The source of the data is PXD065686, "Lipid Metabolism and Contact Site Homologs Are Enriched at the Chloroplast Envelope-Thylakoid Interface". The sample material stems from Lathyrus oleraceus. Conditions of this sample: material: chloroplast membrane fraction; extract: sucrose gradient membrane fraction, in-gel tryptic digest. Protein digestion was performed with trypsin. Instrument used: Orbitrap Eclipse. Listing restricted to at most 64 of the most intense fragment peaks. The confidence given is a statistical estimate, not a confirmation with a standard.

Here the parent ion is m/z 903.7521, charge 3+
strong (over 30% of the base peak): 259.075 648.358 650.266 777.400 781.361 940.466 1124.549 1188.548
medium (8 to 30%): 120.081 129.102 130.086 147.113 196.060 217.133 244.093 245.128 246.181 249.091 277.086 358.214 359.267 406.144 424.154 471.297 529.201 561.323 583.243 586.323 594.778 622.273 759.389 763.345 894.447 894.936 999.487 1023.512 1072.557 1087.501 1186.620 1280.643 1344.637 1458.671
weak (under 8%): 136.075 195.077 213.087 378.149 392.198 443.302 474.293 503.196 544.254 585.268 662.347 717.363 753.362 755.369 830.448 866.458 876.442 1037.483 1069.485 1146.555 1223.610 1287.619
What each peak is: 147.113 -> y1, 246.181 -> y2, 359.267 -> y3, 474.293 -> y4, 561.323 -> y5, 648.358 -> y6, 777.400 -> y7, 940.466 -> y8, 1087.501 -> y9, 544.254 -> y9^2+, 1188.548 -> y10, 594.778 -> y10^2+, 1287.619 -> y11, 1344.637 -> y12, 1458.671 -> y13, 277.086 -> b2, 424.154 -> b3, 781.361 -> b6, 894.447 -> b7, 129.102 -> y1-18, 130.086 -> y1-17, 759.389 -> y7-18, 1069.485 -> y9-18, 1124.549 -> y10-64, 1280.643 -> y12-64, 213.087 -> b2-64, 259.075 -> b2-18, 406.144 -> b3-18, 503.196 -> b4-18, 650.266 -> b5-18, 717.363 -> b6-64, 763.345 -> b6-18, 830.448 -> b7-64, 876.442 -> b7-18, 249.091 -> a2, 753.362 -> a6, 217.133 -> internal-FP-28, 244.093 -> internal-DQ, 245.128 -> internal-FP, 358.214 -> internal-PFL, 392.198 -> internal-FPF, 471.297 -> internal-PFLI, 586.323 -> internal-PFLID, 120.081 -> immonium F, 136.075 -> immonium Y
Possible sequences:
  EM[+15.9949]FPFLIDQNNGVTM[+15.9949]YESSDIVK	very high, 99%
Theoretical neutral mass: 2708.2350 Da
Error: -0.2 ppm
Explained intensity: 82%
Cleavages seen: 17 of 22
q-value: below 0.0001
Source protein: GST N-terminal domain-containing protein (KIW84_010029, A0A9D5B978)
Position in protein: 163-185